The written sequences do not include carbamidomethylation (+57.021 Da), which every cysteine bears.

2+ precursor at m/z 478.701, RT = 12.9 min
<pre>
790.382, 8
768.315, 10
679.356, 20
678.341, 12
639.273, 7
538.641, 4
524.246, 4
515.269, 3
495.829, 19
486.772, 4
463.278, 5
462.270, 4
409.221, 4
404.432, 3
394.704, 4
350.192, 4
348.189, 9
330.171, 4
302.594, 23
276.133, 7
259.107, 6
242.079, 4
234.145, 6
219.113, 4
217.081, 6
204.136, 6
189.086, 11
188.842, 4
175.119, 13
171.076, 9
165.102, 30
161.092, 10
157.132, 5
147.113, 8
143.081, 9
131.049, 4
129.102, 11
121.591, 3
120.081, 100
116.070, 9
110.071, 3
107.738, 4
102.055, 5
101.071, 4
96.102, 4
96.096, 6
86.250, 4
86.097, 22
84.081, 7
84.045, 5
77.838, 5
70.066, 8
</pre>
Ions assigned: y(1) = 175.119; y(3) = 409.221; y(4) = 524.246; y(5) = 639.273; y(6) = 768.315; b(2) = 189.086; b(2)-H2O = 171.076; a(2) = 161.092; Imm-E-H2O = 84.045; Imm-E = 102.055; Imm-F = 120.081
Match: STEDDFSR (prob. 0.98)
PTMs: none; Formula: C38H57N11O18; Monoisotopic mass: 955.3883 Da; From protein: DUF676 domain-containing protein (ASPBRDRAFT_171236, A0A1L9URE2); Residues: 130-137

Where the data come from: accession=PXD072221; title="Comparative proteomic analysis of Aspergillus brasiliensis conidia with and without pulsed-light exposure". The sample originates from Aspergillus brasiliensis CBS 101740. Recorded for this sample: strain: CBS 101740; material: conidia; treatment: untreated control; dose: 0 J/cm2. Protease used: trypsin. Acquisition instrument: Q Exactive HF.